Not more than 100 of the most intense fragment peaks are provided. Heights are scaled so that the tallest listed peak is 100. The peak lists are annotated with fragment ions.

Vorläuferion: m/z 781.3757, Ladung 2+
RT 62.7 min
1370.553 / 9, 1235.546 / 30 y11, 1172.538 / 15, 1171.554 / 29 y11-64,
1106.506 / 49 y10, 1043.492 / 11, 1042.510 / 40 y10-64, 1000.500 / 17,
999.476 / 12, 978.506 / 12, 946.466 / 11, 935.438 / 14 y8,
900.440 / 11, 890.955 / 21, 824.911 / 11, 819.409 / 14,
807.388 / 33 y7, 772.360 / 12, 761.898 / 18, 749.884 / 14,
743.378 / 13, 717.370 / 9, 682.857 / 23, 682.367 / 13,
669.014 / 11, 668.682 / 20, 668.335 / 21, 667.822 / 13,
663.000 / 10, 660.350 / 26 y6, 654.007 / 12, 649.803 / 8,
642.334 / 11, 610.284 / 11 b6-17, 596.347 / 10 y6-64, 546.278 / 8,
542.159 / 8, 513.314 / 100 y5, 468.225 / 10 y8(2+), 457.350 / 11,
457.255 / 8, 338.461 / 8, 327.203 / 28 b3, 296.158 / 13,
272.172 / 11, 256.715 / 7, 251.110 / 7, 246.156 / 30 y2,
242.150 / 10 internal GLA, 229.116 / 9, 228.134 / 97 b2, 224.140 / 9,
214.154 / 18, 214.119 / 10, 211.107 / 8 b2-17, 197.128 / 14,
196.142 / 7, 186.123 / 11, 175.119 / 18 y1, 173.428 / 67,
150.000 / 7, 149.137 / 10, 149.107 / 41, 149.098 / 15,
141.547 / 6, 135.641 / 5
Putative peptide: LNVEGNQM[Oxidation]M[Oxidation]PGLAR - 0.99
Formula: C63H108N20O22S2
Theoretical neutral mass: 1560.7388 Da
Matched intensity: 45%
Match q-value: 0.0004
Protein's organism: Enterocloster hominis

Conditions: Sample conditions: material: cell lysate; treatment: vehicle (DMSO); time: 4 h. The proteins underwent trypsin digestion. Instrument = Orbitrap Fusion.